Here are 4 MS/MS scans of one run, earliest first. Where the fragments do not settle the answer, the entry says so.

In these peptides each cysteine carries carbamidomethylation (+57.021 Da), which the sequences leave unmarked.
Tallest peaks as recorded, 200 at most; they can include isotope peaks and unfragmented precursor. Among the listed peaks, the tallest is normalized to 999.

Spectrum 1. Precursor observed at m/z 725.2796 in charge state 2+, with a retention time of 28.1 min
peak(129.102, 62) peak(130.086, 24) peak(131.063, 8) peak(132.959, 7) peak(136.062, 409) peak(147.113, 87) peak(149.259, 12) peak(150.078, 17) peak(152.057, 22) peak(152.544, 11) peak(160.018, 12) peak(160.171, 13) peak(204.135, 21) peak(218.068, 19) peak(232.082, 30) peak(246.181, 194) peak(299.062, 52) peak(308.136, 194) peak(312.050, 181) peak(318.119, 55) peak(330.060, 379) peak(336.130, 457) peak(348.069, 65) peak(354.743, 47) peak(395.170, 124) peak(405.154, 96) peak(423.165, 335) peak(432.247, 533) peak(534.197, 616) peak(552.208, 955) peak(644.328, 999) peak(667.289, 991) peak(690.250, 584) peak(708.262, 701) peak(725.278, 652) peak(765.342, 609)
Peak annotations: 147.11: y1 +K, 246.18: y2 +V, 432.25: y4 +GE, 644.33: y6 +PD, 336.13: b3 +[Gln->pyro-Glu]-QSH, 423.17: b4 +S, 552.21: b5 +E, 129.10: y1-H2O, 130.09: y1-NH3, 318.12: b3-H2O, 405.15: b4-H2O, 534.20: b5-H2O, 708.26: b7-H3PO4, 308.14: a3, 395.17: a4, 725.28: precursor 2+
Candidate: [Gln->pyro-Glu]-QSHSESS[Phospho]PDGEVK, 70%; alternatively [Gln->pyro-Glu]-QSHSES[Phospho]SPDGEVK, 30%
The fragments leave the site open.

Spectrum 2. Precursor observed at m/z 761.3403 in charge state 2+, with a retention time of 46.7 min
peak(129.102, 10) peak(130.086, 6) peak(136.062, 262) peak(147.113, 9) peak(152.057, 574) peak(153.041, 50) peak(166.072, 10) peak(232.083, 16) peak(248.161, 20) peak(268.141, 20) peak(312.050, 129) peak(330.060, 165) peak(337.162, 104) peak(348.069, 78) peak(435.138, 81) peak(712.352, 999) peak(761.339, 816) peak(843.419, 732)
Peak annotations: 147.11: y1 +K, 248.16: y2 +T, 843.42: y8, 268.14: b2 +[Gln->pyro-Glu]-QR, 435.14: b3 +S[Phospho], 129.10: y1-H2O, 130.09: y1-NH3, 337.16: b3-H3PO4, 712.35: precursor-H3PO4 2+, 761.34: precursor 2+
Candidate: [Gln->pyro-Glu]-QRS[Phospho]PFPGSPEQTK, 90%
Monoisotopic mass: 1520.6661 Da

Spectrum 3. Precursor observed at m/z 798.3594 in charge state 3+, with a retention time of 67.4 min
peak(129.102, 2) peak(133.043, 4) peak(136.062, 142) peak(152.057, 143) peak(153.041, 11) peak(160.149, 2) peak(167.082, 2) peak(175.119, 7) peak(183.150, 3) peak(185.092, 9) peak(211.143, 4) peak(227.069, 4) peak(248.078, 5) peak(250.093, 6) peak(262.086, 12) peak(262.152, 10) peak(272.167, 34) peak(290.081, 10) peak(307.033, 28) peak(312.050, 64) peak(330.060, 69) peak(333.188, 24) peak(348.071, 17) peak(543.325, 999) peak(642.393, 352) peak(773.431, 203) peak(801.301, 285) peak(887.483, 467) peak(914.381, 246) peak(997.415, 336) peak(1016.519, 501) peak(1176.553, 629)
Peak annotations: 175.12: y1 +R, 262.15: y2 +S, 333.19: y3 +A, 543.33: y5 +PL, 272.17: y5 2+, 642.39: y6 +V, 773.43: y7 +M, 887.48: y8 +N, 1016.52: y9 +E, 1176.55: y10 +C, 801.30: b6, 914.38: b7 +L, 997.42: b8-H2O, 183.15: internal PL-CO, 211.14: internal PL, 262.09: internal TC, 290.08: internal CE, 133.04: C(cam) immonium
Candidate: TRS[Phospho]FDNLTTTCENMVPLASR, 80%; alternatively T[Phospho]RSFDNLTTTCENMVPLASR, 20%
The fragments leave the site open.

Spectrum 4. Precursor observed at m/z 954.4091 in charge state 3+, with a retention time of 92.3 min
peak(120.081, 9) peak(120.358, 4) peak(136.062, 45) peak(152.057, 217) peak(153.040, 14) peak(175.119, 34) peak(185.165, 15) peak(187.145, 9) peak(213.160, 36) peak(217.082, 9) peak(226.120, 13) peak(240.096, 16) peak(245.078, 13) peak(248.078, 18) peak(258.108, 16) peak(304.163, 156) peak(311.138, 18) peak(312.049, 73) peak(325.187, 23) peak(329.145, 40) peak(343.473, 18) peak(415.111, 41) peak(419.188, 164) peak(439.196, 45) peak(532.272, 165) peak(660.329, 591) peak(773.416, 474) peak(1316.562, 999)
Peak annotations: 175.12: y1 +R, 304.16: y2 +E, 419.19: y3 +D, 532.27: y4 +I, 660.33: y5 +Q, 773.42: y6 +L, 213.16: b2 +LV, 185.17: a2, 217.08: internal DE-CO, 240.10: internal EQ-H2O, 245.08: internal DE, 258.11: internal EQ, 329.15: internal AEQ, 120.08: F immonium
Candidate: LVAEQVMGDEFDLDS[Phospho]DDELQIDER, 90%
Monoisotopic mass: 2860.1998 Da

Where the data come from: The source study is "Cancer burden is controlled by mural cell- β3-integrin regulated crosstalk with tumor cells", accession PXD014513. The sample originates from Mus musculus. Conditions of this sample: extract: TiO2 phosphopeptide enrichment. Protease for the digest: trypsin. Acquisition was done on Q Exactive Plus.